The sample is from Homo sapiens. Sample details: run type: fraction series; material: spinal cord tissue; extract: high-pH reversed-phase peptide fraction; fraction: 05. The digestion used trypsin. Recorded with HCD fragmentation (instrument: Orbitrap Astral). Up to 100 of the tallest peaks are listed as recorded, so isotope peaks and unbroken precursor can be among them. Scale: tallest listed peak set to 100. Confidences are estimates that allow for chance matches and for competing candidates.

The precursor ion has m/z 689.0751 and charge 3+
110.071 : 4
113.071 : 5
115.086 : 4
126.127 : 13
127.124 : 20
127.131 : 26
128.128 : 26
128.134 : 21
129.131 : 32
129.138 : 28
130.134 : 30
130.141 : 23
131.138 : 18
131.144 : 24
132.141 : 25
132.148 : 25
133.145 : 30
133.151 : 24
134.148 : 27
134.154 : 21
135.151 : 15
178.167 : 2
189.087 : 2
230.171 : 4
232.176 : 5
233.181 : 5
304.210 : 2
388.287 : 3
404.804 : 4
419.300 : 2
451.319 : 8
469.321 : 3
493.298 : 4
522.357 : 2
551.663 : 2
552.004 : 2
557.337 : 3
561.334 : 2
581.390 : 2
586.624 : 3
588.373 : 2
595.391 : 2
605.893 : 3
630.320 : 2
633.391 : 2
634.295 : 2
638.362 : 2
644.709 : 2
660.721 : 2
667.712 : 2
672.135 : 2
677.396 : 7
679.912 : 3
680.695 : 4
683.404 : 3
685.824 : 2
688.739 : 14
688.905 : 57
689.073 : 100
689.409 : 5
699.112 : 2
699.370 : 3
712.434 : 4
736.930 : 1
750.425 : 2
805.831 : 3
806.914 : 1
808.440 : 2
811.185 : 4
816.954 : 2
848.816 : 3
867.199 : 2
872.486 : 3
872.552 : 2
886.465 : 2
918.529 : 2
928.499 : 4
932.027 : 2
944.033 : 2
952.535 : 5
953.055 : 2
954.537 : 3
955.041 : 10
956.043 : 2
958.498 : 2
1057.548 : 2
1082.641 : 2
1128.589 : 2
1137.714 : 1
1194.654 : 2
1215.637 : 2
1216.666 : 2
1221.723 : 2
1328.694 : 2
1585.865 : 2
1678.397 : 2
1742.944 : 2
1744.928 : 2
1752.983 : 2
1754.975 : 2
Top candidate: [TMTpro]-K[TMTpro]VTAETDFNK[TMTpro] [99%]
Monoisotopic mass: 2064.2037 Da; Bonds covered: 6 of 9; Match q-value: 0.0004; Protein match: SRC kinase signaling inhibitor 1 (SRCIN1, Q9C0H9); Residues: 847-856; Species: Homo sapiens; Neutral mass: 2064.203 Da; Order taken from the database: V2-T3, T6-D7, F8-N9
Assigned peaks: {"451.319": "y1", "712.434": "y3", "928.499": "y5", "1057.548": "y6", "1128.589": "y7", "1328.694": "y9", "469.321": "b3^2+", "1137.714": "b5", "677.396": "b7^2+", "1221.723": "b6-NH3", "683.404": "p-NH3^3+", "689.073": "p^3+", "126.127": "tag reporter", "127.124": "tag reporter", "127.131": "tag reporter", "128.128": "tag reporter", "128.134": "tag reporter", "129.131": "tag reporter", "129.138": "tag reporter", "130.134": "tag reporter", "130.141": "tag reporter", "131.138": "tag reporter", "131.144": "tag reporter", "132.141": "tag reporter", "132.148": "tag reporter", "133.145": "tag reporter", "133.151": "tag reporter", "134.148": "tag reporter", "134.154": "tag reporter", "135.151": "tag reporter", "689.409": "p^3+ 13C"}